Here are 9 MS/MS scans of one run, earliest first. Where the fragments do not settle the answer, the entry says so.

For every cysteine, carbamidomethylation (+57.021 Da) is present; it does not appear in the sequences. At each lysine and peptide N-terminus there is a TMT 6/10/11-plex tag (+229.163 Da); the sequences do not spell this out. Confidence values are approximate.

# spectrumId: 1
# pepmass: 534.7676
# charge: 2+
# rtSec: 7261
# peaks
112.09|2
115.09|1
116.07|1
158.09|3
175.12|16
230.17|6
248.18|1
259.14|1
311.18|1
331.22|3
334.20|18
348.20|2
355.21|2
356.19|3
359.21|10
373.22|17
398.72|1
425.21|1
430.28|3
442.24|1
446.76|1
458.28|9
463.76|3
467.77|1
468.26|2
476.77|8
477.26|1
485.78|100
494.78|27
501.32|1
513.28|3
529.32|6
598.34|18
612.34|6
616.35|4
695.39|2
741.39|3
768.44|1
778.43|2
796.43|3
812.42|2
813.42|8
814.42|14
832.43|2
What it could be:
1) EVAS(ph)PTR | highly likely
Bond coverage: 5 of 6
Neutral mass: 1067.521 Da
Order not shown by the fragments: P5-T6
Assignments:
y1 175.12
y3 373.22
b1 359.21
b2 458.28
b3 529.32
y1-NH3 158.09
y2-NH3 259.14
y3-H2O 355.21
y3-NH3 356.19
y4-H3PO4 442.24
y5-H3PO4 513.28
y6-H3PO4 612.34
b4-H3PO4 598.34
b5-H3PO4 695.39
b6-H3PO4 796.43
a1 331.22
a2 430.28
a3 501.32
precursor-H3PO4++ 485.78
immonium R-NH3 112.09
intact tag 230.17

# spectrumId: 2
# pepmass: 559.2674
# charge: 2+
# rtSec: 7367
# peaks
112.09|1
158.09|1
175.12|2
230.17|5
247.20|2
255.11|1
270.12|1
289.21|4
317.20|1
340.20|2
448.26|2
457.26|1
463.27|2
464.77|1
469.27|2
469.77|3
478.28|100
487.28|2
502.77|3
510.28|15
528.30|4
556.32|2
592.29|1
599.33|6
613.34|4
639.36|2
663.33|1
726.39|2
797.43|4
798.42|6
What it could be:
1) SM(ox)GAALS(ph)R | highly likely
Bond coverage: 4 of 7
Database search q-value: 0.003
Neutral mass: 1116.520 Da
Order not shown by the fragments: M2-A4, L6-S7
Assignments:
y1 175.12
b1 317.20
b4 592.29
b5 663.33
y1-NH3 158.09
y4-NH3++ 255.11
y6-H3PO4 556.32
b3-CH4SO 457.26
b4-CH4SO 528.30
b5-CH4SO 599.33
a1 289.21
precursor-H3PO4++ 510.28
immonium R-NH3 112.09
intact tag 230.17

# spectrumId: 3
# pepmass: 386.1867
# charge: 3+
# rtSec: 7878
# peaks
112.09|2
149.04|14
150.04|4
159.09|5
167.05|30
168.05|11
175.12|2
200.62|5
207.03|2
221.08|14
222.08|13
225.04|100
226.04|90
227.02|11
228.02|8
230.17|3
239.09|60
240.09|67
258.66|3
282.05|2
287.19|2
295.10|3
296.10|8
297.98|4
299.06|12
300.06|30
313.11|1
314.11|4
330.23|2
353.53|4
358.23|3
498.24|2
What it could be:
1) GAWDRS(ph)R | about even
Neutral mass: 1155.538 Da
Assignments:
y1 175.12
b1 287.19
b2 358.23
y3-H3PO4++ 200.62
a2 330.23
precursor-H3PO4+++ 353.53
immonium R-NH3 112.09
immonium W 159.09
intact tag 230.17

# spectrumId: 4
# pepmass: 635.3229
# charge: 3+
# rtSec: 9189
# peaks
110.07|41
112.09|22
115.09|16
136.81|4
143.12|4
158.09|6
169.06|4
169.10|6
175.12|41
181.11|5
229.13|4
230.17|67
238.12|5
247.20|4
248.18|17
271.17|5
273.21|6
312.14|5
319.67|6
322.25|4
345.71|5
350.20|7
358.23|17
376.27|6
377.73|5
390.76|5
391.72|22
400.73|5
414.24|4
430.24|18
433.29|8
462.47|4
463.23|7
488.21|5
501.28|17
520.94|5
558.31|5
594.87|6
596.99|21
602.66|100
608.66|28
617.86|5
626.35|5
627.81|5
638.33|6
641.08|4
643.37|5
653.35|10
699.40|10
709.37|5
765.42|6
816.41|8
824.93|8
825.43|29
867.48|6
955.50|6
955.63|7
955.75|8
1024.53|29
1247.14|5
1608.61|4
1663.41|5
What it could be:
1) QAS(ph)AGRPAFAHAPSAR | highly likely
Bond coverage: 7 of 15
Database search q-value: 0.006
Neutral mass: 1902.947 Da
Order not shown by the fragments: A2-R6, P7-F9, P13-A15
Assignments:
y1 175.12
y4 430.24
y5 501.28
y6 638.33
y6++ 319.67
y7 709.37
y10 1024.53
b1 358.23
y1-NH3 158.09
y2-NH3 229.13
b5-H3PO4 626.35
b6-H3PO4++ 391.72
b11-H3PO4++ 653.35
precursor-H3PO4+++ 602.66
internal-PA 169.10
immonium H 110.07
immonium R-NH3 112.09
intact tag 230.17

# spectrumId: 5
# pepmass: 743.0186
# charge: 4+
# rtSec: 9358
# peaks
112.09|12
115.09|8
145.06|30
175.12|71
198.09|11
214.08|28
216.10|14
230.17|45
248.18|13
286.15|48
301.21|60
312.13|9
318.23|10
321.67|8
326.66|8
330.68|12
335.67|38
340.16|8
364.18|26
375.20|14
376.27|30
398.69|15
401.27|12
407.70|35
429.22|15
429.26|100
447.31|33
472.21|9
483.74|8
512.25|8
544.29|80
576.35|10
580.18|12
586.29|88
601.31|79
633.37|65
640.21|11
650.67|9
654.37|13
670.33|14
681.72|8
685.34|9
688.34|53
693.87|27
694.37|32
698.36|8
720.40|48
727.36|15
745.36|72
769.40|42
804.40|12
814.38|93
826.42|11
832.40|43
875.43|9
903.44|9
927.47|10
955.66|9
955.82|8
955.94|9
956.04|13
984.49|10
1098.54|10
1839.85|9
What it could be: no peptide assigned
Neutral mass: 2968.045 Da

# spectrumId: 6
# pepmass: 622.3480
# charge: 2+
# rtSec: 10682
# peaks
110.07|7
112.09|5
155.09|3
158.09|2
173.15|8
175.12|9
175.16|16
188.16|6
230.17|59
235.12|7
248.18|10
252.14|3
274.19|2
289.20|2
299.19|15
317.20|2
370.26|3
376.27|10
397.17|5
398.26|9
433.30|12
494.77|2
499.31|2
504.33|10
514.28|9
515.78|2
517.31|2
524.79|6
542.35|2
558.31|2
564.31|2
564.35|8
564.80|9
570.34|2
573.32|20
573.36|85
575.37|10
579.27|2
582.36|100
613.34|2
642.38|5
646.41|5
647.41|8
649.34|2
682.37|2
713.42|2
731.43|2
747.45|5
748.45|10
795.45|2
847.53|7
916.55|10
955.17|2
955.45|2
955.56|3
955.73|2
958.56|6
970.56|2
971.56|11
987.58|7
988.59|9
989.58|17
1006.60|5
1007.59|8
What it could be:
1) S(ph)VTAAAGK as its M+1 isotope | highly likely
Bond coverage: 7 of 7
Neutral mass: 1242.681 Da (M+1 peak)
Order not shown by the fragments: none
Assignments:
y1 376.27
y2 433.30
y3 504.33
y4 575.37
y5 646.41
y6 747.45
b1 397.17
b2-H3PO4 398.26
b3-H3PO4 499.31
b3-H2O 579.27
b4-H3PO4 570.34
precursor-NH3++ 613.34
intact tag 230.17
y5 13C 647.41
y6 13C 748.45

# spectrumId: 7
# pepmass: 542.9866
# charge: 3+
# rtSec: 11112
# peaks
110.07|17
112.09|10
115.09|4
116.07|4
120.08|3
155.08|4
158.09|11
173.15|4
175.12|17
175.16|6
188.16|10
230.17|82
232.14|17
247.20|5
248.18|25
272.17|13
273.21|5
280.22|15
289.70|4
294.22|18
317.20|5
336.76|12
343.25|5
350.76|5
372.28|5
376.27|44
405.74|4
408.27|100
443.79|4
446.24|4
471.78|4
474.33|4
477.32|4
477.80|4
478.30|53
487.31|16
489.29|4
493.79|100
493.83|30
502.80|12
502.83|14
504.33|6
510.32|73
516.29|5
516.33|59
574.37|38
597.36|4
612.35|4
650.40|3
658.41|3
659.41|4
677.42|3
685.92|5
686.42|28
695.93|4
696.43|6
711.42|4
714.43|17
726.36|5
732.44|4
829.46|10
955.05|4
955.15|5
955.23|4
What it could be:
1) KIDAS(ph)PTK | highly likely
Bond coverage: 7 of 7
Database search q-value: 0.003
Neutral mass: 1625.938 Da
Order not shown by the fragments: none
Assignments:
y1 376.27
y2 477.32
y3 574.37
b1++ 294.22
b2++ 350.76
b3++ 408.27
b4++ 443.79
y5-H3PO4 714.43
y6-H3PO4 829.46
b5-H3PO4++ 478.30
precursor-H3PO4+++ 510.32
intact tag 230.17

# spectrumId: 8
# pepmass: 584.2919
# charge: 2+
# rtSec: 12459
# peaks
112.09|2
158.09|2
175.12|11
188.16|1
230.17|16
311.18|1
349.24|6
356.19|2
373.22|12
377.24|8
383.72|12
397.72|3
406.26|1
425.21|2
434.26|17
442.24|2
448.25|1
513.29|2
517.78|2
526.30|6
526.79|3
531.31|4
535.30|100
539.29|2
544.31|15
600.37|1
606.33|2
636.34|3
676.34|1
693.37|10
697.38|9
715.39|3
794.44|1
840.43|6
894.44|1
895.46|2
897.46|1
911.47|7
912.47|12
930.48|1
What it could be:
1) FGPPS(ph)PTR | highly likely
Bond coverage: 5 of 7
Neutral mass: 1166.569 Da
Order not shown by the fragments: P4-S5, P6-T7
Assignments:
y1 175.12
y3 373.22
b1 377.24
b2 434.26
b3 531.31
y1-NH3 158.09
y3-NH3 356.19
y4-H3PO4 442.24
y5-H3PO4 539.29
y6-H3PO4 636.34
y7-H3PO4 693.37
b5-H3PO4 697.38
b6-H3PO4 794.44
a1 349.24
a2 406.26
precursor-H3PO4++ 535.30
immonium R-NH3 112.09
intact tag 230.17

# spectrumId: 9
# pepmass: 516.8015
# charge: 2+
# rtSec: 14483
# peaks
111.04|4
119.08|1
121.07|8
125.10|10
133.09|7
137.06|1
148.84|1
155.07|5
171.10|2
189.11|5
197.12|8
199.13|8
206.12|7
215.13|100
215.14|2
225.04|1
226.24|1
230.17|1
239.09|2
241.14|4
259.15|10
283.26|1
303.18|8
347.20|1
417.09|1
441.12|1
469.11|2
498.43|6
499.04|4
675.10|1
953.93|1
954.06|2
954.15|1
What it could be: not identified
Neutral mass: 1031.588 Da

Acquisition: Sample: Chlamydomonas reinhardtii. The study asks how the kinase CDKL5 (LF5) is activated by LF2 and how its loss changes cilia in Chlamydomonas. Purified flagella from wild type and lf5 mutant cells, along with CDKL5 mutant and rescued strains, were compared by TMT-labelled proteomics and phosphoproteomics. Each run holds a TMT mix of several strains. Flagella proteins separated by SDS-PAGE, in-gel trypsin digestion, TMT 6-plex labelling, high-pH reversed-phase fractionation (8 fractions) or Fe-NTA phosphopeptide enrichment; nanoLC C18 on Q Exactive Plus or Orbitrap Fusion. The sample: method: TMT 6-plex, Q Exactive Plus. Cleaved with trypsin. Note that fragmentation was by HCD.